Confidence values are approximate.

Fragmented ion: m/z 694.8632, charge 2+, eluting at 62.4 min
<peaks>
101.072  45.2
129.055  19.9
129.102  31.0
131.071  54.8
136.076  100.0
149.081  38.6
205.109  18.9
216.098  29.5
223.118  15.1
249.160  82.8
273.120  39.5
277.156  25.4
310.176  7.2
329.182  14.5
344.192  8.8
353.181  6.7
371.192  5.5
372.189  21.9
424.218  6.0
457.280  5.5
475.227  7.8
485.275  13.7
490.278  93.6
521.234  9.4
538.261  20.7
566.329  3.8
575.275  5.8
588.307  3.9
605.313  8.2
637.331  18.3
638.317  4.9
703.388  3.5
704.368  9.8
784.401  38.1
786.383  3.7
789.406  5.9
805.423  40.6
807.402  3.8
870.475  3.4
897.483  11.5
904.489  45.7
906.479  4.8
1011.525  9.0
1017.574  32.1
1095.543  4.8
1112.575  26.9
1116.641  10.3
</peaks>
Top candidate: YITNIFVNNYK 99%
Mods: none
Chemical formula: C66H97N15O18
Calculated mass: 1387.7136 Da
Mass error: -1.3 ppm
Intensity explained: 41%
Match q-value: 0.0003
Stretches of unproven order: Y1-I2, Y10-K11
What each peak is:
  310.176 y2 +YK
  424.218 y3 +N
  538.261 y4 +N
  637.331 y5 +V
  784.401 y6 +F
  897.483 y7 +I
  1011.525 y8 +N
  1112.575 y9 +T
  277.156 b2 +YI
  129.102 y1-H2O
  521.234 y4-NH3
  1095.543 y9-NH3
  588.307 b5-NH3
  249.160 a2
  329.182 int ITN
  475.227 int FVNN
  136.076 imm Y

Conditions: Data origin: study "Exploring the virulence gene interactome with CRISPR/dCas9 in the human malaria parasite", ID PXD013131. The sample was obtained from Plasmodium falciparum 3D7. The study identifies proteins associated with var virulence gene regulatory elements in Plasmodium falciparum by targeting a tagged, catalytically inactive Cas9 to var promoters or introns, cross-linking, and immunoprecipitating chromatin for label-free proteomics. A non-targeted dCas9 strain served as background control, with replicate immunoprecipitations per strain. Conditions of this sample: strain: 3D7. Protein digestion was performed with trypsin. Recorded with HCD fragmentation (instrument: Q Exactive HF-X).